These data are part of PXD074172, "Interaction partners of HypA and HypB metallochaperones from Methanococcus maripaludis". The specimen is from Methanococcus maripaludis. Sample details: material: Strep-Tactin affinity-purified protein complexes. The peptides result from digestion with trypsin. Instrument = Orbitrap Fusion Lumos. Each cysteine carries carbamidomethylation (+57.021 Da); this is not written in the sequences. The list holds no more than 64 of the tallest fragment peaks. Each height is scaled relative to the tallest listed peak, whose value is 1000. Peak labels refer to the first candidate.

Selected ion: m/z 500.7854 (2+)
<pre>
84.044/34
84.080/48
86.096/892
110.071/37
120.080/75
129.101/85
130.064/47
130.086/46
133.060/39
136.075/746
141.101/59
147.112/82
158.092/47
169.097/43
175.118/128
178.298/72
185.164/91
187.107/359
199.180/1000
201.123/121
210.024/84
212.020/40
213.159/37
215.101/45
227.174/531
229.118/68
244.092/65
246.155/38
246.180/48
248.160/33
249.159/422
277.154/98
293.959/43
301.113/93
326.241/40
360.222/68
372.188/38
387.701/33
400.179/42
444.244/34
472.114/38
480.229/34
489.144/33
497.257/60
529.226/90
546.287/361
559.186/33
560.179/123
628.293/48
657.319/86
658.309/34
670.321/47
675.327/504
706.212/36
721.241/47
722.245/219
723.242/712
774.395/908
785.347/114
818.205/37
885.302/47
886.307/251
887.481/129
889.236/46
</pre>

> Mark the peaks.
* 147.112 = y1 +K
* 246.180 = y2 +V
* 360.222 = y3 +N
* 546.287 = y5 +GE
* 675.327 = y6 +E
* 774.395 = y7 +V
* 387.701 = y7(2+)
* 887.481 = y8 +L
* 444.244 = y8(2+)
* 227.174 = b2 +LL
* 326.241 = b3 +V
* 129.101 = y1-H2O
* 130.086 = y1-NH3
* 657.319 = y6-H2O
* 199.180 = a2
* 185.164 = internal LV-CO
* 201.123 = internal VE-CO
* 213.159 = internal LV
* 229.118 = internal VE
* 244.092 = internal EN
* 301.113 = internal GEN
* 400.179 = internal GENV
* 84.044 = immonium E-H2O
* 84.080 = immonium K-NH3
* 86.096 = immonium L/I

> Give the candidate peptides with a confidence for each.
LLVEGENVK
Reliability: very high, 98%

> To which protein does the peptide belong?
Energy-converting hydrogenase A subunit O (HNP86_000264, A0A7J9NT42), residues 21 to 29; it is shared, with other genes numbering 7.